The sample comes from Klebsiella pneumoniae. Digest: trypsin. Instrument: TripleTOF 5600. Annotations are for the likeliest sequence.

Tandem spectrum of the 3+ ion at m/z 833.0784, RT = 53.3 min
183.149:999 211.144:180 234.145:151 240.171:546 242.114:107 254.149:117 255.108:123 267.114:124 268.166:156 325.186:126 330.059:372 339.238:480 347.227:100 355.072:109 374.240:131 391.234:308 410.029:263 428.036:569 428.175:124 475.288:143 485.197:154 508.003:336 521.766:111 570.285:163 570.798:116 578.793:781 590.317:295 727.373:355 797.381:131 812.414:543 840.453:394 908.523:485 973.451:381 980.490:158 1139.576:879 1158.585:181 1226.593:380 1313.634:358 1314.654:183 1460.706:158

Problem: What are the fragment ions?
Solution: y2 (234.15), y3 (347.23), y4 (475.29), y5 (590.32), y6 (727.37), y7 (840.45), y9^2+ (521.77), y10 (1139.58), y10^2+ (570.29), y11 (1226.59), y12 (1313.63), y13 (1460.71), b3 (254.15), int. GPS (242.11), int. GPI (268.17), int. PSGGE (428.18)

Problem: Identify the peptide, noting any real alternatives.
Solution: VGPISVGPSGGEFSSPSDLHDQLSK
Certainty: very high
Could also be: nothing close

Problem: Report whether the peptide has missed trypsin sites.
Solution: No site was missed.